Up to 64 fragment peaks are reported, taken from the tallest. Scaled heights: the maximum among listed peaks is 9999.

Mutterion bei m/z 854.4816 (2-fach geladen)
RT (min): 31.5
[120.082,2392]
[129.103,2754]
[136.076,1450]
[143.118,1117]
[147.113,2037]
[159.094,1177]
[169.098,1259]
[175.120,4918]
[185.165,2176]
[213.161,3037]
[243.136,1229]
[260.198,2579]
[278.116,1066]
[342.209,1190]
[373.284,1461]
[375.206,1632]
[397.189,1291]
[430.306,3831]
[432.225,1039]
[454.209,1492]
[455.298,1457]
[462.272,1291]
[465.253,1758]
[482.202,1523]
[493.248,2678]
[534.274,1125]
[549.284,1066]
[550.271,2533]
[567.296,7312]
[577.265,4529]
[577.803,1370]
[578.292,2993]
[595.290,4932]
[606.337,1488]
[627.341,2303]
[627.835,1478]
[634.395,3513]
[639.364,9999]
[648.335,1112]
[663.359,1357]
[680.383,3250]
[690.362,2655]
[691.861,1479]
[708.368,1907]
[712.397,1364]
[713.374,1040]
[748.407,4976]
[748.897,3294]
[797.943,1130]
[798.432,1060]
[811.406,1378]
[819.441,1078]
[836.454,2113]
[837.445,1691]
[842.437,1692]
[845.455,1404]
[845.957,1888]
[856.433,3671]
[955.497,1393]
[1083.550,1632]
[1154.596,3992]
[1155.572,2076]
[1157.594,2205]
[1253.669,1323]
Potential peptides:
1. LVLEVAQH[+57.0215]LGESTVR, 70%
2. something else, 30%
Precursor neutral mass: 1706.949 Da
Assigned peaks: 175.120 y1 | 185.165 a2 | 213.161 b2 | 455.298 b4 | 462.272 y4 | 577.803 y10^2+ | 627.341 y11^2+ | 648.335 y6 | 691.861 y12^2+ | 748.407 y13^2+ | 797.943 y14^2+ | 845.957 parent-NH3^2+ | 955.497 y8 | 1083.550 y9 | 1154.596 y10 | 1253.669 y11

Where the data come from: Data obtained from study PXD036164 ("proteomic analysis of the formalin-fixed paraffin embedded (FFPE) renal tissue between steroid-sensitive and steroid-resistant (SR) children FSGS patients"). Origin (species): Homo sapiens. Sample conditions: material: kidney biopsy, formalin-fixed paraffin-embedded; clinical group: focal segmental glomerulosclerosis (children). The proteins underwent trypsin digestion. Tandem mass spectra were obtained on Q Exactive HF by means of HCD fragmentation.